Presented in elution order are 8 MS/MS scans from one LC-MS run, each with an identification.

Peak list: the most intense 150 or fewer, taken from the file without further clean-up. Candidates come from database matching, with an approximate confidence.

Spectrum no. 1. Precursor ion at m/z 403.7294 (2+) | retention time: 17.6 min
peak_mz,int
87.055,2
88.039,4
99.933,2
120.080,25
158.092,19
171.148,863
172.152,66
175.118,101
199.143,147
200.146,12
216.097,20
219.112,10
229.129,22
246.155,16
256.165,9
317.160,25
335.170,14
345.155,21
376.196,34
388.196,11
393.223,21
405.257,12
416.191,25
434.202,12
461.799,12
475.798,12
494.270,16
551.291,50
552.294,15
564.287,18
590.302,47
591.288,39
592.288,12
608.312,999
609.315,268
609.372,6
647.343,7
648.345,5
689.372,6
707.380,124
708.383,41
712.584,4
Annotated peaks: F immonium = 120.080 | y(1)-NH3 = 158.092 | a(2) = 171.148 | a(2) 13C = 172.152 | y(1) = 175.118 | b(2) = 199.143 | b(2) 13C = 200.146 | int GGT = 216.097 | int FA = 219.112 | y(2)-NH3 = 229.129 | y(2) = 246.155 | b(3) = 256.165 | y(3)-NH3 = 376.196 | y(3) = 393.223 | y(4) = 494.270 | y(5) = 551.291 | y(5) 13C = 552.294 | y(6)-H2O = 590.302 | y(6)-NH3 = 591.288 | y(6)-NH3 13C = 592.288 | y(6) = 608.312 | y(6) 13C = 609.315 | y(7)-H2O = 689.372 | y(7) = 707.380 | y(7) 13C = 708.383
Call: VVGGTFAR
Est. probability: 99%
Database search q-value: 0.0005

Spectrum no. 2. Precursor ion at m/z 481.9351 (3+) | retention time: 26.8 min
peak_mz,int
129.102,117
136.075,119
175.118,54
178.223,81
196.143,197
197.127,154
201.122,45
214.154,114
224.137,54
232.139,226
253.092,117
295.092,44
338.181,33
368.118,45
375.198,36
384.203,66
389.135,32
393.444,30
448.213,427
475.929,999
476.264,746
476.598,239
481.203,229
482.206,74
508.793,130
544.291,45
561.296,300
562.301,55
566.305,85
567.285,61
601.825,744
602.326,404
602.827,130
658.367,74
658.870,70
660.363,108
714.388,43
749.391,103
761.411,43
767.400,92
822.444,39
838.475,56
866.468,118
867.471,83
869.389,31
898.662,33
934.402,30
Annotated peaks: y(1) = 175.118 | int VT = 201.122 | a(2) = 214.154 | b(2)-H2O = 224.137 | y(2) = 232.139 | b(7)-NH3^2 = 384.203 | y(4) = 448.213 | precursor-H2O^3 = 475.929 | precursor-H2O^3 13C = 476.264 | precursor-H2O^3 13C2 = 476.598 | y(9)^2 = 508.793 | y(5) = 561.296 | y(5) 13C = 562.301 | y(10)^2 = 566.305 | b(5)-NH3 = 567.285 | y(11)^2 = 601.825 | y(11)^2 13C = 602.326 | y(11)^2 13C2 = 602.827 | y(12)^2 = 658.367 | y(12)^2 13C = 658.870 | y(6) = 660.363 | y(7) = 761.411 | b(7)-NH3 = 767.400 | b(8)-NH3 = 866.468 | b(8)-NH3 13C = 867.471
Call: QIADRVTVLSEGR
Est. probability: 99%
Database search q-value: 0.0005

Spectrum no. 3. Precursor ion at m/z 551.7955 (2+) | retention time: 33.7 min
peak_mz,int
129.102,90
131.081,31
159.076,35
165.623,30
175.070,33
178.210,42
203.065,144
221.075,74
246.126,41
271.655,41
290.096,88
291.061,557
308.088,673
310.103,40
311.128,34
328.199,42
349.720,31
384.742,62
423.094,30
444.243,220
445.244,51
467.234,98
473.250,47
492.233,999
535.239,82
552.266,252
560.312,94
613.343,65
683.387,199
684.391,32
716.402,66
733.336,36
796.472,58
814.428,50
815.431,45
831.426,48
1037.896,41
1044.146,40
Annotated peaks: a(2) = 131.081 | b(2) = 159.076 | y(5)-H2O^2 = 271.655 | y(5) = 560.312 | y(7) = 716.402 | y(8) = 831.426
Call: SALDGVANLSR
Est. probability: 90%
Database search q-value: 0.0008 | Species: Mycolicibacterium smegmatis

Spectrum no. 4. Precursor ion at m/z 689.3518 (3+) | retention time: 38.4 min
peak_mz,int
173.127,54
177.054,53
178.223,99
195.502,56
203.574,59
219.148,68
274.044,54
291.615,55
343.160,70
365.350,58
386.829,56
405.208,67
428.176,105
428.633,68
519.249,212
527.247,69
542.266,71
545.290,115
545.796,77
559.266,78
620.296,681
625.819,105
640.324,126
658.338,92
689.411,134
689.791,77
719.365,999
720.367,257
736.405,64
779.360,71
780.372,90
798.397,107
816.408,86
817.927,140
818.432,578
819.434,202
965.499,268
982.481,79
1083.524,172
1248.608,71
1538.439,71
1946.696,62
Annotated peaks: a(2) = 173.127 | int TGPS = 343.160 | y(4) = 405.208 | y(5) = 519.249 | b(6) = 559.266 | y(6) = 620.296 | y(12)^2 = 625.819 | b(7)-H2O = 640.324 | b(7) = 658.338 | y(7) = 719.365 | y(7) 13C = 720.367 | b(9)-H2O = 798.397 | b(9) = 816.408 | y(8) = 818.432 | y(8) 13C = 819.434 | y(9) = 965.499 | b(11)-H2O = 982.481 | b(12)-H2O = 1083.524 | b(13) = 1248.608
Call: LSGTEAVTGPSTFVVTNNGSK
Est. probability: 90%
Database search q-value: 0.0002 | Species: Mycolicibacterium smegmatis

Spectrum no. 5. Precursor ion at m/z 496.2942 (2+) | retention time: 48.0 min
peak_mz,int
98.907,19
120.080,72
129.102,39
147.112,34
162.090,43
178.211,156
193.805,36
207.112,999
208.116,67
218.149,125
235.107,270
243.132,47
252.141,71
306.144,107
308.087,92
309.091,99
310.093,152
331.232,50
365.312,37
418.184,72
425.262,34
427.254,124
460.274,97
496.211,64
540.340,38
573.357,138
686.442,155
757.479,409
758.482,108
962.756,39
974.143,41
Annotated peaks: F immonium = 120.080 | y(1)-H2O = 129.102 | y(1) = 147.112 | a(2) = 207.112 | a(2) 13C = 208.116 | y(2) = 218.149 | b(2) = 235.107 | int IE = 243.132 | b(3) = 306.144 | y(3) = 331.232 | int ALIE = 427.254 | y(4) = 460.274 | y(5) = 573.357 | y(6) = 686.442 | y(7) = 757.479 | y(7) 13C = 758.482
Call: SFALIEIAK
Est. probability: 99%
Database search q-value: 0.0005 | Species: Mycolicibacterium smegmatis

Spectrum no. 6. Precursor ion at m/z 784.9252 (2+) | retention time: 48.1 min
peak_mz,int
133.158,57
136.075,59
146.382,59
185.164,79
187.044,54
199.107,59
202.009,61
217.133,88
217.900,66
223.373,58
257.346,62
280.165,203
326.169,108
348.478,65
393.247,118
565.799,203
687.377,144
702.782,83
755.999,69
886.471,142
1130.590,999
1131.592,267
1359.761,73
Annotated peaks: a(2) = 199.107 | b(3) = 326.169 | y(10)^2 = 565.799 | y(6) = 687.377 | y(8) = 886.471 | y(10) = 1130.590 | y(10) 13C = 1131.592
Call: EPVIPFAQPNSLTR
Est. probability: 90%
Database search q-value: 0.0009 | Species: Mycolicibacterium smegmatis

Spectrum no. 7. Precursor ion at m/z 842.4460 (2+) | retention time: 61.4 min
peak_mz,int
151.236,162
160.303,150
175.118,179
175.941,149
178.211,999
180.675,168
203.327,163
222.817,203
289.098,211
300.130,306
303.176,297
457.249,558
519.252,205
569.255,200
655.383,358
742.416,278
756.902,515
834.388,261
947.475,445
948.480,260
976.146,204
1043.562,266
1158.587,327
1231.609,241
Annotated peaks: y(1) = 175.118 | b(4) = 300.130 | y(4) = 457.249 | y(6) = 655.383 | y(7) = 742.416 | y(10) = 1043.562 | y(11) = 1158.587
Call: AGNGILDGMLSVVPNAR
Est. probability: 90%
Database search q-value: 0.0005 | Species: Mycolicibacterium smegmatis

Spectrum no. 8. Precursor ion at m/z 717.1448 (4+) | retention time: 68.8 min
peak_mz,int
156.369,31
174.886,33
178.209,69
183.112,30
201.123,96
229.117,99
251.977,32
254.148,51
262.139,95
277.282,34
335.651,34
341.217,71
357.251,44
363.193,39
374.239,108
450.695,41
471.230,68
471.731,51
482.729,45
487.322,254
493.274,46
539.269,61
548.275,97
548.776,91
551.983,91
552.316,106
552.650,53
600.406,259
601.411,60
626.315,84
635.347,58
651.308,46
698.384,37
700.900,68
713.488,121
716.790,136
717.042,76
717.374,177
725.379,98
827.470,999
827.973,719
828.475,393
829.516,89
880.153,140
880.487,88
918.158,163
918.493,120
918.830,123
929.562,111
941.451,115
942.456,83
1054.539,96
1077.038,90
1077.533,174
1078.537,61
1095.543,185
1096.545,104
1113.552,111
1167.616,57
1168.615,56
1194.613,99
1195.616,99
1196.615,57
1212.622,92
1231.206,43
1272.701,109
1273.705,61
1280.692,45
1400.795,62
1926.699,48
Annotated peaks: a(2) = 201.123 | b(2) = 229.117 | int VPG = 254.148 | int ILN = 341.217 | y(6)^2 = 357.251 | y(3) = 374.239 | y(4) = 487.322 | b(10)-H2O^2 = 548.275 | b(10)-H2O^2 13C = 548.776 | y(15)^3 = 551.983 | y(15)^3 13C = 552.316 | y(15)^3 13C2 = 552.650 | y(5) = 600.406 | y(5) 13C = 601.411 | int PGVKED = 626.315 | b(6) = 635.347 | y(12)^2 = 700.900 | y(6) = 713.488 | y(15)^2 = 827.470 | y(15)^2 13C = 827.973 | y(15)^2 13C2 = 828.475 | y(25)^3 = 918.158 | y(25)^3 13C = 918.493 | y(25)^3 13C2 = 918.830 | y(8) = 929.562 | b(20)^2 = 1077.038 | b(20)^2 13C = 1077.533 | b(10)-H2O = 1095.543 | b(10)-H2O 13C = 1096.545 | b(10) = 1113.552 | b(11)-H2O = 1194.613 | b(11)-H2O 13C = 1195.616 | b(11)-H2O 13C2 = 1196.615 | b(11) = 1212.622 | y(11) = 1272.701 | y(11) 13C = 1273.705 | y(12) = 1400.795
Call: IDGVLHEFTTVPGVKEDVTDIILNLK
Est. probability: 90%
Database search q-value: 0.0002 | Species: Mycolicibacterium smegmatis

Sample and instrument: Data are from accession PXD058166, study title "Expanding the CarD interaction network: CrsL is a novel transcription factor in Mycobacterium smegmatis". This sample is of Mycolicibacterium smegmatis origin. Recorded for this sample: material: cells; genotype: CarD-FLAG; treatment: anhydrotetracycline induction; dose: 1 ng/mL anhydrotetracycline; time: stationary phase (24 h); medium: Middlebrook 7H9 with 0.2% glycerol and 0.05% Tween 80; extract: anti-FLAG immunoprecipitation eluate. Protein digestion was performed with trypsin. Spectra from Orbitrap Fusion Lumos, fragmentation method HCD.